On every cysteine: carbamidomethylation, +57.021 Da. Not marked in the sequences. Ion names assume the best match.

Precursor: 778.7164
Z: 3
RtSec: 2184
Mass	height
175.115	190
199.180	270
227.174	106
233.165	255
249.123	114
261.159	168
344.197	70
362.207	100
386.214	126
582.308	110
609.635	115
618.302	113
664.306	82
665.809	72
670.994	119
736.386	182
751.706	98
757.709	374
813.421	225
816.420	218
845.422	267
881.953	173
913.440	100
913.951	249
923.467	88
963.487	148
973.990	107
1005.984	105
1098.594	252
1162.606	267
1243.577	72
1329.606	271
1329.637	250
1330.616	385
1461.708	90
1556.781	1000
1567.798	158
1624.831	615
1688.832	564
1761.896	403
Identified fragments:
233.17 a2
261.16 b2
344.20 b3-H2O
362.21 b3
816.42 y14(2+)
913.44 y16(2+)
1098.59 y9-CH4SO
1162.61 y9
1461.71 y12
1556.78 y13-H2O
1624.83 y15-CH4SO
1688.83 y15
1761.90 y16-CH4SO
Candidates, best first:
- IFTM[+15.9949]HGGLSPDLNSM[+15.9949]EQIRR (90%)
Modifications: oxidation on M4 and oxidation on M15
Formula: C98H160N30O32S2
Theoretical neutral mass: 2333.1256 Da
Error: +0.7 ppm
Bond coverage: 7 of 19
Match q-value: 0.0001
Protein's organism: Sordaria macrospora
Order not shown by the fragments: I1-F2, G7-L8, S9-D11, L12-R20

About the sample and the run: Sampled organism(s): Sordaria macrospora. The sample: strain: R19027 (wild type); genotype: wild type; genome: PRJNA391581; material: mycelium; time: 7 days; medium: BMM liquid medium; method: trypsin digestion, pH 8. Protein cleavage by trypsin.